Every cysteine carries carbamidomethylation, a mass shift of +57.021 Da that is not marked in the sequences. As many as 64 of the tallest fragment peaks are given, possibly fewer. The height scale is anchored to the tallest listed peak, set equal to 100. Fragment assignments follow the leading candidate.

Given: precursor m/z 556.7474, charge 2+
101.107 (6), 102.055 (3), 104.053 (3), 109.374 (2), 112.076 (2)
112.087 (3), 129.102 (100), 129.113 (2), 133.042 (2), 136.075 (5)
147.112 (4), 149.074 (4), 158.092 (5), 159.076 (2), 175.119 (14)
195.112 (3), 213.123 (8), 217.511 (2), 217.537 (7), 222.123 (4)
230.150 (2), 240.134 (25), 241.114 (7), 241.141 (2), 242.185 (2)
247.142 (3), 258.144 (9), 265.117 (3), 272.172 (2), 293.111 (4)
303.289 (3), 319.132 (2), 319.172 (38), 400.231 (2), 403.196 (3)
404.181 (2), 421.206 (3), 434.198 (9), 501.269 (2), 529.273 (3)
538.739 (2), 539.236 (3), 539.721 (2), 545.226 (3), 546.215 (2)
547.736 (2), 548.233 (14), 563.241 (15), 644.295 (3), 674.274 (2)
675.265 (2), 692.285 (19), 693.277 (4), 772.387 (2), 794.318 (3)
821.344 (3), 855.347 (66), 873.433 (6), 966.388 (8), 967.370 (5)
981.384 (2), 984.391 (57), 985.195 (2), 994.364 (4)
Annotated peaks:
mz,ion
855.347,y_7
984.391,y_8
319.172,y_3
240.134,b_2-H2O
692.285,y_6
563.241,y_5
175.119,y_1
548.233,precursor-NH3++
258.144,b_2
434.198,y_4
966.388,y_8-H2O
101.107,a_1
136.075,imm. Y
158.092,y_1-NH3
967.370,y_8-NH3
293.111,int. EY
403.196,b_3-H2O
265.117,int. EY-CO
112.087,imm. R-NH3
794.318,b_6
545.226,y_5-H2O
421.206,b_3
102.055,imm. E
547.736,precursor-H2O++
674.274,y_6-H2O
404.181,b_3-NH3
129.113,imm. R
230.150,a_2
546.215,y_5-NH3
Interpretation: KEYEEDGSR
Estimated confidence: 0.99
Elemental formula: C45H69N13O20; Explained intensity: 62%; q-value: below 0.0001; From protein: Beta-centractin (ACTR1B, P42025); Position in protein: 361-369; Measured neutral mass: 1111.480 Da

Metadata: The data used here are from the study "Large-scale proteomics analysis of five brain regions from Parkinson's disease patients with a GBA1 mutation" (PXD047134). Organism of origin: Homo sapiens. Tissue lysed in 5% SDS, S-Trap digestion with trypsin, nanoUPLC C18 (T3 HSS) 150 min gradient, Q Exactive HFX, data-dependent acquisition Top20. Conditions of this sample: material: brain tissue; clinical group: idiopathic Parkinson's disease. The protease here was trypsin. The data were collected using HCD fragmentation.